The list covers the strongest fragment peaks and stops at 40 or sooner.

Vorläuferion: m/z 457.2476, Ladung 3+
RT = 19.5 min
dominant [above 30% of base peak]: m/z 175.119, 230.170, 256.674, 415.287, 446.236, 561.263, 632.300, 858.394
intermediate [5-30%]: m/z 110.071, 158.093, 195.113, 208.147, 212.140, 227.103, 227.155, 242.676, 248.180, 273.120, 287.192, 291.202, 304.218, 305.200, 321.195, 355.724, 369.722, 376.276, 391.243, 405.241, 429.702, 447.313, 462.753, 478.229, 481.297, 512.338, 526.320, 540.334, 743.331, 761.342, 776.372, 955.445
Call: GK[+229.1629]PPEADGVDR
How sure: confident, 99%
Modified residues: a TMT 6/10/11-plex tag on K2 | Molecular formula: C55[13C]4H97N16[15N]O20 | Calculated mass: 1368.7200 Da | Explained intensity: 76% | Protein match: Tight junction protein 1 (TJP1, Q07157) | Position in protein: 1402-1412 | Organism: Homo sapiens | Precursor neutral mass: 1368.721 Da | Residues the ladder does not order: G1-K2, V9-D10
Labelled peaks:
175.119	y1
195.113	y3++
446.236	y4
561.263	y5
632.300	y6
761.342	y7
858.394	y8
429.702	y8++
955.445	y9
478.229	y9++
415.287	b2
208.147	b2++
512.338	b3
256.674	b3++
305.200	b4++
369.722	b5++
405.241	b6++
462.753	b7++
158.093	y1-NH3
273.120	y2-NH3
743.331	y7-H2O
227.103	int(PE)
230.170	intact tag

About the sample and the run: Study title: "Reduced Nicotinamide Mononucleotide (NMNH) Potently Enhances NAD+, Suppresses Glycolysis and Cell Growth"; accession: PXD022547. In terms of species, the sample is from Homo sapiens. Conditions of this sample: material: cultured cells. Protein cleavage by trypsin. Data were collected with HCD fragmentation on Orbitrap Fusion Lumos.